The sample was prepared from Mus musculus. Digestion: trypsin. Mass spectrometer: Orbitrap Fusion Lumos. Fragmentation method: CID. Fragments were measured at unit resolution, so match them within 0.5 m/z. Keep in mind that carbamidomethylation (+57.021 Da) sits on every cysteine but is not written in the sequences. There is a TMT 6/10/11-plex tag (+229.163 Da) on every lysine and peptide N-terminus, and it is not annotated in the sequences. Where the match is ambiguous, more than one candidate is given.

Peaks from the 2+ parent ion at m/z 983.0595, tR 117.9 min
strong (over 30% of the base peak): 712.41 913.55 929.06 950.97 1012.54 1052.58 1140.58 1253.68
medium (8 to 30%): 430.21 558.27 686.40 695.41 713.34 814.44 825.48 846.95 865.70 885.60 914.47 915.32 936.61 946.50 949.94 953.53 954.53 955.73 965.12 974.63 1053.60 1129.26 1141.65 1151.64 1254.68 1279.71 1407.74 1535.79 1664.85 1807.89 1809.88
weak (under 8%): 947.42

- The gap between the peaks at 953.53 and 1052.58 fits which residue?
  Gap 99.05: valine (V), residue mass 99.07.

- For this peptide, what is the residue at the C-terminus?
  R, arginine.

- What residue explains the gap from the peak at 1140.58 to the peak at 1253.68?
  The match is leucine or isoleucine (L/I): gap 113.10, residue mass 113.08.

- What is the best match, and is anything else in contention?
  AEQQQVVQIPQQALR, probability 0.99

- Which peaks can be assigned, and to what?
  y6 (712.41), y7 (825.48), y8 (953.53), y9 (1052.58), y10 (1151.64), y11 (1279.71), y12 (1407.74), y13 (1535.79), y14 (1664.85), b2 (430.21), b3 (558.27), b4 (686.40), b5 (814.44), b6 (913.55), b7 (1012.54), b8 (1140.58), b9 (1253.68), a6 (885.60), y6+i (713.34), b6+i (914.47), y8+i (954.53), y9+i (1053.60), b8+i (1141.65), b9+i (1254.68)

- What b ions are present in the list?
  b2, b3, b4, b5, b6, b7, b8 and b9.

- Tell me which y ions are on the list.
  y6, y7, y8, y9, y10, y11, y12, y13 and y14.

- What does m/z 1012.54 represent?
  The peak at m/z 1012.54 is the ion b7, which here means the first 7 residues (AEQQQVV), charge 1+.

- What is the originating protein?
  Transcription factor Sp2 (Sp2, Q9D2H6), residues 307 to 321.